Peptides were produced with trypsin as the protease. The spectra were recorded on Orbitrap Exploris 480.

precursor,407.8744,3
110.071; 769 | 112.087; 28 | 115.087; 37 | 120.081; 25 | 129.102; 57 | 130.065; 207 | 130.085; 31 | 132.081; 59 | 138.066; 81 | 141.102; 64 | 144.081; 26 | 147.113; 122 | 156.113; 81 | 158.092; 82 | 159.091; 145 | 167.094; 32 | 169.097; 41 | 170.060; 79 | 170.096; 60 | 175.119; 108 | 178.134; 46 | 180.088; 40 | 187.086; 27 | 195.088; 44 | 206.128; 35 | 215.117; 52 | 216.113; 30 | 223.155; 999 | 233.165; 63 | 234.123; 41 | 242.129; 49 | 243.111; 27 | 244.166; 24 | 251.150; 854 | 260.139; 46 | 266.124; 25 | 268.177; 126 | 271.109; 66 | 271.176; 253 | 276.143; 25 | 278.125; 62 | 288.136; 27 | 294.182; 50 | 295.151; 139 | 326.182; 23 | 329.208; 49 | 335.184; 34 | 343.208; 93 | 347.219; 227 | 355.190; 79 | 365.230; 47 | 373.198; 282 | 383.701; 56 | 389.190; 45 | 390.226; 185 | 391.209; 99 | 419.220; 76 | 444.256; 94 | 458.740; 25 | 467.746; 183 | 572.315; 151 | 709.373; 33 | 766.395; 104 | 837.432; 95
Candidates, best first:
#1 WTPAGHQTPAR | 0.99
Modifications: none | Precursor mass error: -3.0 ppm | Cleavages seen: 8 of 10 | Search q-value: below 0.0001
Fragment annotation: 110.071 [H immonium] | 112.087 [R-NH3 immonium] | 158.092 [y1-NH3] | 159.091 [W immonium] | 175.119 [y1] | 260.139 [a2] | 266.124 [internal AGH] | 288.136 [b2] | 326.182 [y3-NH3] | 343.208 [y3] | 355.190 [y6++] | 383.701 [y7++] | 419.220 [y8++] | 444.256 [y4] | 458.740 [y9-H2O++] | 467.746 [y9++] | 572.315 [y5] | 709.373 [y6] | 766.395 [y7] | 837.432 [y8]